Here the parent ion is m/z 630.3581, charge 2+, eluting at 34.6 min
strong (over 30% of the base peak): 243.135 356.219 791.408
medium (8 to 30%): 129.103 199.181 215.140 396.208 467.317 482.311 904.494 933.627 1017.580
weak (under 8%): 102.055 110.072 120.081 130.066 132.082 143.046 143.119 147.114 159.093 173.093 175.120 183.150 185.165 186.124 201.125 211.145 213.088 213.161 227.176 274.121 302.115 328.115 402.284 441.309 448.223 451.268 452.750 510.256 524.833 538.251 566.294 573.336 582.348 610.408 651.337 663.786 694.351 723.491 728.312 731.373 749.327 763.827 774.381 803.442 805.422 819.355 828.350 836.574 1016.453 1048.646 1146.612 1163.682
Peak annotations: 175.120 [y1], 451.268 [y3], 566.294 [y4], 694.351 [y5], 791.408 [y6], 396.208 [y6²⁺], 904.494 [y7], 452.750 [y7²⁺], 1017.580 [y8], 1146.612 [y9], 243.135 [b2], 356.219 [b3], 774.381 [y6-NH3], 215.140 [a2], 183.150 [internal LP-CO], 199.181 [internal LL-CO], 211.145 [internal LP], 227.176 [internal LL], 102.055 [imm. E]
Rank 1: IELLPQDYLR (0.99)
Mods: none
Elemental formula: C58H94N14O17
Precursor error: +7.5 ppm
Intensity explained: 66%
Cleavages seen: 8 of 9
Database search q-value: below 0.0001
Taxon: Nitratidesulfovibrio vulgaris
Observed mass: 1258.702 Da

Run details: The study's record names Nitratidesulfovibrio vulgaris str. Hildenborough and Methanococcus maripaludis S2. Conditions of this sample: material: whole cells; medium: CCMA medium, anaerobic, 37 °C; time: stationary phase. Proteins were cut into peptides with trypsin. How were the spectra acquired? On Orbitrap Exploris 480, using HCD.